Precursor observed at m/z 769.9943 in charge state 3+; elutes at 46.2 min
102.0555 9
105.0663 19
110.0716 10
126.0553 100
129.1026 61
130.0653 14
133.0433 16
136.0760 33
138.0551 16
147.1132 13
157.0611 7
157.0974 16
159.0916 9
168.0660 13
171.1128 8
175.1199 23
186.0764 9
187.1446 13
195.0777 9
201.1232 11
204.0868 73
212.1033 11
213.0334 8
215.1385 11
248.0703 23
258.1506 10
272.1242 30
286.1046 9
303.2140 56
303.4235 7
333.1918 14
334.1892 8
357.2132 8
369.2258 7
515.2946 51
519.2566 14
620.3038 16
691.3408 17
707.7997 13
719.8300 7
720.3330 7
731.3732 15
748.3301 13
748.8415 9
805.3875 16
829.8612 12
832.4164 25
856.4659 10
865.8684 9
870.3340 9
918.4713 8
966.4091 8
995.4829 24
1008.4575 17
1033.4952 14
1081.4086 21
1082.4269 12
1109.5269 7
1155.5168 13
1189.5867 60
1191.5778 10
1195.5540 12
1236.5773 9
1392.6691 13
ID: NPDNDEQGPWC(cam)YTTDPDKR
Match confidence: 0.99
Modified residues: carbamidomethylation on C11
Calculated mass: 2306.9498 Da
Precursor mass error: +4.9 ppm
Explained intensity: 30%
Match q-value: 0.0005
Peak annotations:
m/z 102.0555: imm(E)
m/z 133.0433: imm(C(cam))
m/z 136.0760: imm(Y)
m/z 159.0916: imm(W)
m/z 175.1199: y1
m/z 195.0777: b2-NH3
m/z 212.1033: b2
m/z 258.1506: y4++
m/z 303.2140: y2
m/z 515.2946: y4
m/z 719.8300: y11++
m/z 720.3330: y11++ isotope
m/z 731.3732: y6
m/z 748.3301: y12++
m/z 832.4164: y7
m/z 870.3340: b8
m/z 995.4829: y8
m/z 1155.5168: y9

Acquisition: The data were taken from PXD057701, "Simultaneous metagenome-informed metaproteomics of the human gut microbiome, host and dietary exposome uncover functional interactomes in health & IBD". Species in the dataset: Homo sapiens and Mus musculus. Metagenome-informed metaproteomics of stool and mucosa was used to profile host, dietary and microbial proteins together in mice and humans under colonization, diet changes, antibiotic perturbation and inflammation. These runs are mouse stool samples taken at different days of an antibiotic (ampicillin) perturbation. The proteins had been digested by trypsin. Fragment ions were generated by HCD.